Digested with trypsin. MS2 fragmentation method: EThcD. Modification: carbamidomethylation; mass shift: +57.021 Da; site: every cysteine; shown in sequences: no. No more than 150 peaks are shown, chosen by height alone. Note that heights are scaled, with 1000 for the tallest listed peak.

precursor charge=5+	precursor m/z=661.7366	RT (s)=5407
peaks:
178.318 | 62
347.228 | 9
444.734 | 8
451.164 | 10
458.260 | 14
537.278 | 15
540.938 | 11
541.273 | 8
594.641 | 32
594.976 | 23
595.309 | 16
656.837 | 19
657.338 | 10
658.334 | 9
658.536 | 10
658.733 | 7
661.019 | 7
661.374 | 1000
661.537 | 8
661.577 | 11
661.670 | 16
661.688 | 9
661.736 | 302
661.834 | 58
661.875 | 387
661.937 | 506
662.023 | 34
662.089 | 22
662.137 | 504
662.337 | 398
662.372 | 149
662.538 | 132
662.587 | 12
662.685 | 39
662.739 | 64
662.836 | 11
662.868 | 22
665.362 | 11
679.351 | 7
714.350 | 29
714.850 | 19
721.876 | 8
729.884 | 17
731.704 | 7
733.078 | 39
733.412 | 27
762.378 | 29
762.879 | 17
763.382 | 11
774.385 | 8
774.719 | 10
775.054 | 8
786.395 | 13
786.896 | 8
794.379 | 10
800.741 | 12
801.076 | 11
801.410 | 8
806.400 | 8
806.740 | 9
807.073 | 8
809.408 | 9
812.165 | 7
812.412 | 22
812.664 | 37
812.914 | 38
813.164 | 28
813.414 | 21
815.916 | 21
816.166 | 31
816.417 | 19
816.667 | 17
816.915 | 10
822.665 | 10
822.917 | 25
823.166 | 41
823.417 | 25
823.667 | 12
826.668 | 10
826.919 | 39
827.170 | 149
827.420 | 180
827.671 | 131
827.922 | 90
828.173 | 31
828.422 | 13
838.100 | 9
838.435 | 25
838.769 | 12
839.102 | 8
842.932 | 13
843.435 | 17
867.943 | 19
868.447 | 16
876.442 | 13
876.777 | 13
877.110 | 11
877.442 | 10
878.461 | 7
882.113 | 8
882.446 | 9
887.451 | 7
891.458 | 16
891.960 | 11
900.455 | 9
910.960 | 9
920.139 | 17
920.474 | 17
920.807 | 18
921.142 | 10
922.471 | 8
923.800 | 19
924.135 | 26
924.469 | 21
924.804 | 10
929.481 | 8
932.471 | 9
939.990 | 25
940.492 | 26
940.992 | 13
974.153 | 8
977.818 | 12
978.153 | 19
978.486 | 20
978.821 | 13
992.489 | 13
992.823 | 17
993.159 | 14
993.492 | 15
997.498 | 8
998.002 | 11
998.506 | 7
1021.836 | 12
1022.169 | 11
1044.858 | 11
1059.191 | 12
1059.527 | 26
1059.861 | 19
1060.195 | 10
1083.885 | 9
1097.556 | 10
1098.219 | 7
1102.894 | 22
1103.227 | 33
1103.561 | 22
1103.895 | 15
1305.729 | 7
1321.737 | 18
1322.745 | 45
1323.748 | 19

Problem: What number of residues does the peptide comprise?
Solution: 30 residues in total.

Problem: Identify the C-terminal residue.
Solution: Lysine, K.

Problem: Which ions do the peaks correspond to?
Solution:
347.228,y3 +SLK
444.734,y8++
665.362,y12++
729.884,y13++ +E
842.932,y15++ +PE
891.458,y16++ +P
594.641,y16+++
800.741,y21+++
843.435,y22+++ +K
721.876,z13++
786.395,z14++ +E
939.990,z17++ +LPP
997.498,z18++ +D
838.100,z22+++
876.442,z23+++ +D
923.800,z25+++ +AA
762.378,b14++
540.938,b15+++ +P
806.400,b22+++
537.278,c5
679.351,c7 +AA
794.379,c8 +D
922.471,c9 +K
656.837,c12++ +NLY
714.350,c13++ +D
867.943,c16++ +LPP
932.471,c17++ +E
774.385,c21+++
920.139,c25+++
992.489,c27+++ +CG
1059.191,c29+++ +SL
661.736,prec^5
826.919,prec++++
541.273,b15+++ M+1
594.976,y16+++ M+1
595.309,y16+++ M+2
657.338,c12++ M+1
661.937,prec^5 M+1
662.137,prec^5 M+2
662.337,prec^5 M+3
714.850,c13++ M+1
762.879,b14++ M+1
763.382,b14++ M+2
774.719,c21+++ M+1
775.054,c21+++ M+2
786.896,z14++ M+1
801.076,y21+++ M+1
801.410,y21+++ M+2
806.740,b22+++ M+1
807.073,b22+++ M+2
827.170,prec++++ M+1
827.420,prec++++ M+2
827.671,prec++++ M+3
838.435,z22+++ M+1
838.769,z22+++ M+2
839.102,z22+++ M+3
868.447,c16++ M+1
876.777,z23+++ M+1
877.110,z23+++ M+2
877.442,z23+++ M+3
891.960,y16++ M+1
920.474,c25+++ M+1
920.807,c25+++ M+2
921.142,c25+++ M+3
924.135,z25+++ M+1
924.469,z25+++ M+2
924.804,z25+++ M+3
940.492,z17++ M+1
940.992,z17++ M+2
992.823,c27+++ M+1
993.159,c27+++ M+2
993.492,c27+++ M+3
998.002,z18++ M+1
998.506,z18++ M+2
1059.527,c29+++ M+1
1059.861,c29+++ M+2
1060.195,c29+++ M+3

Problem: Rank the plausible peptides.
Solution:
- IHPGDAADKNLYDLPPEEAKEIPQVCGSLK | 0.99

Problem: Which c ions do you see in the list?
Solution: c5, c7, c8, c9, c12, c13, c16, c17, c21, c25, c27 and c29.

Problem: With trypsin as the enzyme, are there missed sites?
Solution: The enzyme failed to cut after K9 and K20, giving a count of 2.

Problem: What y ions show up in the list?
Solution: y3, y8, y12, y13, y15, y16, y21 and y22.

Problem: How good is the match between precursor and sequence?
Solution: Error in ppm: +0.6 (calculated m/z 661.7362).